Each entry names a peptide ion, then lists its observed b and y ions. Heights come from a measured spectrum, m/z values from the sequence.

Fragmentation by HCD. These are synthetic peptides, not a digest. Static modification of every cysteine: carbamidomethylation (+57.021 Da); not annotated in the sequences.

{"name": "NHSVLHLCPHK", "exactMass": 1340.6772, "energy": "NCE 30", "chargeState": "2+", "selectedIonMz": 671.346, "data": {"147.113": [123, "y1"], "252.109": [999, "b2"], "284.172": [157, "y2"], "339.141": [266, "b3"], "381.224": [478, "y3"], "438.210": [175, "b4"], "541.255": [238, "y4"], "545.795": [119, "y9^2"], "551.294": [213, "b5"], "598.293": [228, "b10^2"], "614.324": [331, "y10^2"], "654.339": [478, "y5"], "688.353": [146, "b6"], "791.398": [428, "y6"], "801.437": [148, "b7"], "904.482": [396, "y7"], "961.467": [279, "b8"], "1003.551": [294, "y8"], "1090.583": [836, "y9"]}}

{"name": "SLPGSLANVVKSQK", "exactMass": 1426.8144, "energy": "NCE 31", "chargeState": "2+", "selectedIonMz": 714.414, "data": {"147.113": [19, "y1"], "201.123": [36, "b2"], "275.171": [5, "y2"], "298.176": [2, "b3"], "355.198": [20, "b4"], "362.203": [36, "y3"], "442.230": [3, "b5"], "490.298": [27, "y4"], "537.319": [19, "y10^2"], "565.830": [19, "y11^2"], "589.367": [33, "y5"], "614.356": [999, "y12^2"], "670.898": [12, "y13^2"], "688.435": [13, "y6"], "802.478": [39, "y7"], "839.462": [3, "b9"], "873.515": [57, "y8"], "986.599": [23, "y9"], "1073.631": [15, "y10"], "1130.653": [28, "y11"], "1227.706": [73, "y12"]}}

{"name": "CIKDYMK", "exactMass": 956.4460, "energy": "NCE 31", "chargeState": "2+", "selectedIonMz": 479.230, "data": {"147.113": [826, "y1"], "274.122": [248, "b2"], "278.153": [238, "y2"], "342.673": [44, "y5^2"], "399.215": [81, "y6^2"], "402.217": [38, "b3"], "406.177": [17, "b6^2"], "441.217": [454, "y3"], "517.244": [414, "b4"], "556.244": [405, "y4"], "680.307": [456, "b5"], "684.339": [999, "y5"], "797.423": [131, "y6"], "811.348": [181, "b6"]}}

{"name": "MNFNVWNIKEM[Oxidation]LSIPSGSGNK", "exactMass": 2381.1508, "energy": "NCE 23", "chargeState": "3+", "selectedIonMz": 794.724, "data": {"147.113": [46, "y1"], "246.091": [333, "b2"], "261.156": [33, "y2"], "323.661": [107, "y7^2"], "393.159": [127, "b3"], "507.202": [86, "b4"], "549.263": [23, "y6"], "606.270": [294, "b5"], "646.315": [999, "y7"], "682.348": [319, "y13^2"], "712.328": [83, "b11^2"], "738.890": [105, "y14^2"], "759.400": [146, "y8"], "768.871": [56, "b12^2"], "792.350": [67, "b6"], "795.911": [908, "y15^2"], "812.387": [76, "b13^2"], "846.432": [214, "y9"], "868.929": [51, "b14^2"], "888.951": [846, "y16^2"], "938.485": [171, "y17^2"], "959.516": [68, "y10"], "995.507": [232, "y18^2"], "1019.477": [80, "b8"], "1069.041": [336, "y19^2"], "1126.062": [91, "y20^2"], "1363.689": [48, "y13"]}}

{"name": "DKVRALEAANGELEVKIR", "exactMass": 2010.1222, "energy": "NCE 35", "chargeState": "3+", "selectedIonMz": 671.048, "data": {"175.119": [999, "y1"], "244.129": [165, "b2"], "288.203": [170, "y2"], "342.214": [29, "b6^2"], "379.250": [108, "y6^2"], "406.735": [59, "b7^2"], "416.298": [184, "y3"], "442.253": [177, "b8^2"], "443.771": [30, "y7^2"], "472.282": [116, "y8^2"], "477.772": [66, "b9^2"], "515.366": [304, "y4"], "529.304": [35, "y9^2"], "563.304": [38, "b11^2"], "600.341": [41, "y11^2"], "644.409": [373, "y5"], "683.420": [57, "b6"], "757.493": [280, "y6"], "812.462": [178, "b7"], "883.500": [172, "b8"], "884.507": [145, "y16^2"], "886.536": [106, "y7"], "943.557": [187, "y8"], "954.537": [166, "b9"]}}

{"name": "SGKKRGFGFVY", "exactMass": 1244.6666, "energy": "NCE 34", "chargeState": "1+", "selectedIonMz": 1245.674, "data": {"273.156": [214, "b3"], "401.251": [307, "b4"], "557.352": [999, "b5"], "614.373": [176, "b6"], "761.442": [101, "b7"], "818.463": [154, "b8"], "845.430": [307, "y7"], "965.532": [266, "b9"], "973.525": [134, "y8"], "1064.600": [390, "b10"], "1101.620": [75, "y9"]}}

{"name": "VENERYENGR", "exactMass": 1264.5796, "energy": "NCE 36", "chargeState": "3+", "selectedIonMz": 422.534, "data": {"175.119": [469, "y1"], "232.140": [701, "y2"], "346.183": [186, "y3"], "519.242": [999, "y8^2"], "583.763": [412, "y9^2"], "638.289": [236, "y5"]}}

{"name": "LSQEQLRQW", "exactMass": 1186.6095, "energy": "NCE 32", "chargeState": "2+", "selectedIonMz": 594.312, "data": {"201.123": [359, "b2"], "205.097": [264, "y1"], "329.182": [92, "b3"], "333.156": [122, "y2"], "365.703": [24, "y5^2"], "428.238": [29, "b7^2"], "430.225": [43, "y6^2"], "458.225": [118, "b4"], "489.257": [968, "y3"], "492.267": [30, "b8^2"], "494.254": [47, "y7^2"], "537.770": [31, "y8^2"], "586.283": [85, "b5"], "602.341": [698, "y4"], "699.367": [20, "b6"], "730.399": [780, "y5"], "855.468": [176, "b7"], "859.442": [999, "y6"], "983.527": [89, "b8"], "987.501": [477, "y7"], "1074.533": [596, "y8"]}}